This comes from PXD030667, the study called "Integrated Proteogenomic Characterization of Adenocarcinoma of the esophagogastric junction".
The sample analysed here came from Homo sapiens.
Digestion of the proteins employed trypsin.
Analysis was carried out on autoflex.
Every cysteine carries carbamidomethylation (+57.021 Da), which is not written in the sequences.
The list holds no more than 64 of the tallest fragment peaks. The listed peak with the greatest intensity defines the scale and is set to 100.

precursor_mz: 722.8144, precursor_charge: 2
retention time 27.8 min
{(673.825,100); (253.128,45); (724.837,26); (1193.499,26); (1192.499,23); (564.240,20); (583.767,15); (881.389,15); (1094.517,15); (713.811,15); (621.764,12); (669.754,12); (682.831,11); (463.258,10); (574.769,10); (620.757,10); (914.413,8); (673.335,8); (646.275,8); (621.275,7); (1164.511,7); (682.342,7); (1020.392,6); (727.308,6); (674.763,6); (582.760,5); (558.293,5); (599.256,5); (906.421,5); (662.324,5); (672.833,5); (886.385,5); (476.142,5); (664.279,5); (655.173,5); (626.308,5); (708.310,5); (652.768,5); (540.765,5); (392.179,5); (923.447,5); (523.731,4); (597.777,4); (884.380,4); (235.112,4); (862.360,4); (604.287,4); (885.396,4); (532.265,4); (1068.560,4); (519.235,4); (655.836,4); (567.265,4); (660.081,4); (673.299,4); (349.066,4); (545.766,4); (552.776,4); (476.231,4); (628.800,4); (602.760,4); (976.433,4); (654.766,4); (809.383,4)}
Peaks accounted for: y2 +PH at 253.13 | y4 +PL at 463.26 | y6 +PS(+79.97) at 727.31 | y8 +PG at 881.39 | y10 2+ +ER at 583.77 | b4 at 564.24 | b10 at 1192.50 | y10-H3PO4 at 1068.56 | y10-H2O 2+ at 574.77 | b8-H3PO4 at 884.38 | b10-H3PO4 at 1094.52 | prec-H3PO4 2+ at 673.83 | prec-H2O 2+ at 713.81 | b10 isotope at 1193.50
Top candidate: YDERPGPS(+79.97)PLPH, 65%; alternatively another sequence or form, 35%